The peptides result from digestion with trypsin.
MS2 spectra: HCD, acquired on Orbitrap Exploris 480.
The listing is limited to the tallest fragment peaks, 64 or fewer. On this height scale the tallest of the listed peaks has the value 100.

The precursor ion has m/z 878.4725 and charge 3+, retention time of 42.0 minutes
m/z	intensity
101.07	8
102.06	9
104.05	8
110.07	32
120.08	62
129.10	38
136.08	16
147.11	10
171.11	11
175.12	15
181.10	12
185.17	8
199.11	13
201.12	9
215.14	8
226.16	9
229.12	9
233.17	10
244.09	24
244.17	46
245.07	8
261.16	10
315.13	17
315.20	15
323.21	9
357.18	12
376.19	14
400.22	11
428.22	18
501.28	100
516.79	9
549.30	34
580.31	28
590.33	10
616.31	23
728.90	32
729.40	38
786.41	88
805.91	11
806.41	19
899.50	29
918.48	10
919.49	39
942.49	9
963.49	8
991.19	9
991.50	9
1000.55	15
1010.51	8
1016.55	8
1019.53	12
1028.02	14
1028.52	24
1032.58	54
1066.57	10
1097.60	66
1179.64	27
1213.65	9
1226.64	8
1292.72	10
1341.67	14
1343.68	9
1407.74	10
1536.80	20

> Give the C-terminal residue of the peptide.
Arginine, i.e. R.

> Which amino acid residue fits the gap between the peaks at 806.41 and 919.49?
For a gap of 113.08, the match is leucine or isoleucine (L/I), with residue mass 113.08.

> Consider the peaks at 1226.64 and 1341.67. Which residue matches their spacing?
A difference of 115.03 is observed; it matches aspartate (D), residue mass 115.03.

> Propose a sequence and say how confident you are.
SLIHEPEILFLDEPTIGLDPQTR, very strong, 99%

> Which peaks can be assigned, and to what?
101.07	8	imm. Q
102.06	9	imm. E
104.05	8	unknown
110.07	32	imm. H
120.08	62	imm. F
129.10	38	unknown
136.08	16	unknown
147.11	10	unknown
171.11	11	internal IG
175.12	15	y1
181.10	12	internal PT-H2O
185.17	8	unknown
199.11	13	internal PT
201.12	9	b2
215.14	8	internal TI
226.16	9	unknown
229.12	9	internal LD
233.17	10	internal LF-CO
244.09	24	unknown
244.17	46	unknown
245.07	8	unknown
261.16	10	internal LF
315.13	17	unknown
315.20	15	unknown
323.21	9	unknown
357.18	12	unknown
376.19	14	internal FLD
400.22	11	unknown
428.22	18	unknown
501.28	100	y4
516.79	9	b9++
549.30	34	y10++
580.31	28	b5
590.33	10	b10++
616.31	23	y5
728.90	32	unknown
729.40	38	y6
786.41	88	y7
805.91	11	unknown
806.41	19	b7
899.50	29	y8
918.48	10	unknown
919.49	39	b8
942.49	9	unknown
963.49	8	unknown
991.19	9	unknown
991.50	9	unknown
1000.55	15	y9
1010.51	8	unknown
1016.55	8	unknown
1019.53	12	unknown
1028.02	14	unknown
1028.52	24	unknown
1032.58	54	b9
1066.57	10	unknown
1097.60	66	y10
1179.64	27	b10
1213.65	9	unknown
1226.64	8	y11
1292.72	10	b11
1341.67	14	y12
1343.68	9	unknown
1407.74	10	unknown
1536.80	20	b13

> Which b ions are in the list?
b2, b5, b7, b8, b9, b10, b11 and b13.

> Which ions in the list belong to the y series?
y1, y4, y5, y6, y7, y8, y9, y10, y11 and y12.

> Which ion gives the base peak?
m/z 501.28 is due to y4, that is, the last 4 residues (PQTR), charge 1+.